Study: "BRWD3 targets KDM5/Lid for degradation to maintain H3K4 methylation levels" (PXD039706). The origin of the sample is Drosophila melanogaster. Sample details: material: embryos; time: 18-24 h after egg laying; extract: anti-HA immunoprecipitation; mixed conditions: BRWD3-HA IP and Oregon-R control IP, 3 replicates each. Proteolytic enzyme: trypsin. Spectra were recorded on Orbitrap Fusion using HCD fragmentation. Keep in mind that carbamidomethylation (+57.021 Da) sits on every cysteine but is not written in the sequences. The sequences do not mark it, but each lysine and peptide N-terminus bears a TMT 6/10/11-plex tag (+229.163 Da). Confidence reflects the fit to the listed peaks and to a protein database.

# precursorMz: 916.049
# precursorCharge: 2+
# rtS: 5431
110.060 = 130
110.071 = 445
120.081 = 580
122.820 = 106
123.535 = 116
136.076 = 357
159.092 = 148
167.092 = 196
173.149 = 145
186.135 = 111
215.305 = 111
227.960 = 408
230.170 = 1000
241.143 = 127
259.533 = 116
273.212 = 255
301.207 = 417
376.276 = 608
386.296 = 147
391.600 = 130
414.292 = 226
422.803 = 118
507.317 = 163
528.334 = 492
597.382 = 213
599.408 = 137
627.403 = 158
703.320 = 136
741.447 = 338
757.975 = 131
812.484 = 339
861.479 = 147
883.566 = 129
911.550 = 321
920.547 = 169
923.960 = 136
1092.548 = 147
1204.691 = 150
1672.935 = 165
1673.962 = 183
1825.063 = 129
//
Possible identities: {"AINVNAVVNSLMK": "secure"}
Molecular formula: C75[13C]8H145N19[15N]2O22S; Theoretical neutral mass: 1830.0803 Da; Share of listed intensity explained: 50%; Cleavages seen: 9 of 12; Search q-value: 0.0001; Protein match: Signal recognition particle receptor subunit alpha homolog (SrpRalpha, Q9U5L1); Residues: 602-614; Precursor neutral mass: 1830.083 Da; Stretches of unproven order: V8-L11
What each peak is: 230.170 = whole tag, 273.212 = a1+, 301.207 = b1+, 376.276 = y1+, 386.296 = a2+, 414.292 = b2+, 507.317 = y2+, 528.334 = b3+, 599.408 = a4+, 627.403 = b4+, 741.447 = b5+, 812.484 = b6+, 911.550 = b7+, 920.547 = y6+, 1204.691 = y9+